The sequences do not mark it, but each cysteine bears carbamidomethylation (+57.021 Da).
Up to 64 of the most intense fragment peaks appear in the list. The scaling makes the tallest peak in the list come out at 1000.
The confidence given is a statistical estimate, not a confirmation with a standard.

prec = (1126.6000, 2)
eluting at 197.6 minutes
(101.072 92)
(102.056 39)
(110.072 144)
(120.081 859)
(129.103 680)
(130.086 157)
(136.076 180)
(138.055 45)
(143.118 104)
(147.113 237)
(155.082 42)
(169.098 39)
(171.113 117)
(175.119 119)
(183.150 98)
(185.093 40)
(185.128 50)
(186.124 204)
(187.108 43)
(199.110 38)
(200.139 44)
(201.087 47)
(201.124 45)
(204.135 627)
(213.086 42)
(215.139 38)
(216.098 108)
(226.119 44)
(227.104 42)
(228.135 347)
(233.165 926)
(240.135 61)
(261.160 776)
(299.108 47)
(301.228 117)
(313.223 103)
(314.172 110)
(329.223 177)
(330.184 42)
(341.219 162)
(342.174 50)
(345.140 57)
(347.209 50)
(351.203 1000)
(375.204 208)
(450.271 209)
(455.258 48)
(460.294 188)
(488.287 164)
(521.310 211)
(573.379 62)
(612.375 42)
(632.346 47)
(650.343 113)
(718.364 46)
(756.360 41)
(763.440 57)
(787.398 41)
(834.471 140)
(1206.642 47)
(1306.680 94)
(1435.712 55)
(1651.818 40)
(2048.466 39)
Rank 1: LFIGGLNTETN(+0.98)EKALEAVFGK, probability 50%; LFIGGLN(+0.98)TETNEKALEAVFGK, probability 40%; LFIGGLNTETNEKALEAVFGK picked at isotope +1, probability 5%
Peak labels under the best match: 147.113 y(1), 204.135 y(2), 351.203 y(3), 450.271 y(4), 521.310 y(5), 763.440 y(7), 834.471 y(8), 1206.642 y(11), 1651.818 y(15), 261.160 b(2), 488.287 b(5), 129.103 y(1)-H2O, 130.086 y(1)-NH3, 186.124 y(2)-H2O, 187.108 y(2)-NH3, 632.346 y(6)-H2O, 233.165 a(2), 460.294 a(5), 143.118 int IG-CO, 171.113 int IG, 185.128 int AL, 200.139 int KA, 201.087 int EA, 216.098 int NT, 228.135 int LN, 313.223 int KAL, 314.172 int ALE, 341.219 int IGGL, 345.140 int NTE, 375.204 int FIGG, 102.056 imm E, 120.081 imm F

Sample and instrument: Origin (species): Homo sapiens. Experimental condition: material: peripheral blood mononuclear cells; treatment: inflammatory stimulation; extract: nuclear proteins; method: Q Exactive LC-MS/MS. Peptides were generated by digestion with trypsin. The fragmentation method was HCD.